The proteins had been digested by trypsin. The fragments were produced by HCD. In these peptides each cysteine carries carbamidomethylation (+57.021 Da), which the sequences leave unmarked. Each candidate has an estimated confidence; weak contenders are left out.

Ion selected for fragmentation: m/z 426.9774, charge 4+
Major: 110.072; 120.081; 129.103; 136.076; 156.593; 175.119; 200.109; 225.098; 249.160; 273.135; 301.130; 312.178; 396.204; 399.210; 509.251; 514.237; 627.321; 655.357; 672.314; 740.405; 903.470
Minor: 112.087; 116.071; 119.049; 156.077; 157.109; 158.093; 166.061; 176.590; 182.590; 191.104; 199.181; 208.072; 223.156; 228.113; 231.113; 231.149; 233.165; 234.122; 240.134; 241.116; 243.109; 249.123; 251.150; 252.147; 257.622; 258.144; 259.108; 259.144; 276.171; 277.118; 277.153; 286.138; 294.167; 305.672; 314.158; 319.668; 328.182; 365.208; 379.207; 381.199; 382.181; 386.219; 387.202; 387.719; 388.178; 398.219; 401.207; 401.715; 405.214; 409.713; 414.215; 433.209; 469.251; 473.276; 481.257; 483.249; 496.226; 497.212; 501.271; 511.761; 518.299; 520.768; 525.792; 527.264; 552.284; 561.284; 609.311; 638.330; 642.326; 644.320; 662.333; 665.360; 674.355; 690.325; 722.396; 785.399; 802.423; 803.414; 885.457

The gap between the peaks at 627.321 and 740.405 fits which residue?
A difference of 113.084 is observed; it matches leucine or isoleucine (L/I), residue mass 113.084.

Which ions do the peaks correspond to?
y1 +R at 175.119; y2 +H at 312.178; y2^2+ at 156.593; y3 +S at 399.210; y3^2+ at 200.109; y4 +D at 514.237; y4^2+ at 257.622; y5 +L at 627.321; y6 +L at 740.405; y7 +Y at 903.470; y8^2+ +H at 520.768; b2 +FK at 276.171; b3 +E at 405.214; b4 +F at 552.284; b5 +I at 665.360; b6 +H at 802.423; b6^2+ at 401.715; b7^2+ +Y at 483.249; y1-H2O at 157.109; y1-NH3 at 158.093; y2-H2O at 294.167; y3-H2O at 381.199; y3-NH3 at 382.181; y3-H2O^2+ at 191.104; y4-H2O at 496.226; y4-NH3 at 497.212; y5-H2O at 609.311; y6-H2O at 722.396; y7-H2O at 885.457; y8-H2O^2+ at 511.761; y10-NH3^2+ at 642.326; b2-NH3 at 259.144; b3-H2O at 387.202; b6-NH3 at 785.399; internal IH-CO at 223.156; internal SH at 225.098; internal KE-H2O at 240.134; internal EF-CO at 249.123; internal YL-CO at 249.160; internal IH at 251.150; internal KE at 258.144; internal EF-H2O at 259.108; internal HY-CO at 273.135; internal EF at 277.118; internal YL at 277.153; internal HY at 301.130; internal FIH at 398.219; internal IHY at 414.215; internal KEFI at 518.299; internal EFIH at 527.264; internal FIHY at 561.284; imm H at 110.072; imm R-NH3 at 112.087; imm F at 120.081; imm Y at 136.076

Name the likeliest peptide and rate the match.
FKEFIHYLLDSHR
Reliability: 0.98